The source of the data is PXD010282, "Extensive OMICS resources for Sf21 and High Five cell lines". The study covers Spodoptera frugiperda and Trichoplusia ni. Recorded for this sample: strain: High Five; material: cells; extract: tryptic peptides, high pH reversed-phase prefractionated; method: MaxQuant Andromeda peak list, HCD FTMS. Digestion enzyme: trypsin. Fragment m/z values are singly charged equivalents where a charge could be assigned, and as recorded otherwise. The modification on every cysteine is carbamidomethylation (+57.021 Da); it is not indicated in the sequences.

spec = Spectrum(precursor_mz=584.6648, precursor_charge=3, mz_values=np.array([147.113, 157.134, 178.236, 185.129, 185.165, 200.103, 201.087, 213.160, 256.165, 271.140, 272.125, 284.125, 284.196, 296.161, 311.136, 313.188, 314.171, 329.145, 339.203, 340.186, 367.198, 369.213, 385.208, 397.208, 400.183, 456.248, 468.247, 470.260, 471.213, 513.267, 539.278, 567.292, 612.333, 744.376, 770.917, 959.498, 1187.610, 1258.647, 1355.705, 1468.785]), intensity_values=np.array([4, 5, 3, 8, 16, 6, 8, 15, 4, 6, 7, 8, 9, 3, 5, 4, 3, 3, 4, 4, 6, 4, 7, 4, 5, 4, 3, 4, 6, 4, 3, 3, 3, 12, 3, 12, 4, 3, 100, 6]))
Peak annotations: 147.113 y1 +K, 744.376 y6, 959.498 y8 +SK, 1187.610 y10 +DI, 1258.647 y11 +A, 1355.705 y12 +P, 1468.785 y13 +I, 213.160 b2 +VL, 284.196 b3 +A, 185.165 a2, 157.134 LA-CO internal, 185.129 LA internal, 284.125 PAD internal, 313.188 SKP internal, 397.208 IPAD internal, 612.333 PADISK internal
Sequences that fit:
  VLAIPADISKPEEIEK - near certain, 99%
Chemical formula: C79H134N18O26
Matched intensity: 67%
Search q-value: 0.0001
Organism: Trichoplusia ni
Residues whose order the peaks leave open: V1-L2, D7-I8, S9-K10, P11-E15